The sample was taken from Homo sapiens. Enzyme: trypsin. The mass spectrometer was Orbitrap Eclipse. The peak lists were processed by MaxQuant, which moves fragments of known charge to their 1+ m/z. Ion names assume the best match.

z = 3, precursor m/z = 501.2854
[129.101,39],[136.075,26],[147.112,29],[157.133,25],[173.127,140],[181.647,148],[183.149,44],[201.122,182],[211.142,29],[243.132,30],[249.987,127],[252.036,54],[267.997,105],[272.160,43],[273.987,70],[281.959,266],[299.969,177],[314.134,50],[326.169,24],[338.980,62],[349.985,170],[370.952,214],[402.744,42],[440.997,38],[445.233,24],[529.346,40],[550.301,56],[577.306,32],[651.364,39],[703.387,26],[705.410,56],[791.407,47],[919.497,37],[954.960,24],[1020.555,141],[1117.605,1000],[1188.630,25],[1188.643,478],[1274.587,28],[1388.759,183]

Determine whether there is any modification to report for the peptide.
Nope.

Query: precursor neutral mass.
1500.834 Da, calculated as (m/z − 1.00728) × 3.

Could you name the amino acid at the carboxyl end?
K = lysine.

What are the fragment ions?
147.112 y1
705.410 y6
402.744 y7^2+
919.497 y8
1020.555 y9
1117.605 y10
1188.643 y11
651.364 y12^2+
1388.759 y13
201.122 b2
129.101 y1-H2O
550.301 y10-H2O^2+
173.127 a2
243.132 internal EL
272.160 internal SLA
314.134 internal PTD

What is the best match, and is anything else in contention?
- ISLAPTDVKELSTK, 99%

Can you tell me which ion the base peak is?
That's y10 at m/z 1117.605, in other words the last 10 residues (PTDVKELSTK), charge 1+.

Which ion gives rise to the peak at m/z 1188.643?
The annotation at m/z 1188.643 is y11, which stands for the last 11 residues (APTDVKELSTK), charge 1+.

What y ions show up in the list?
y1, y6, y7, y8, y9, y10, y11, y12 and y13.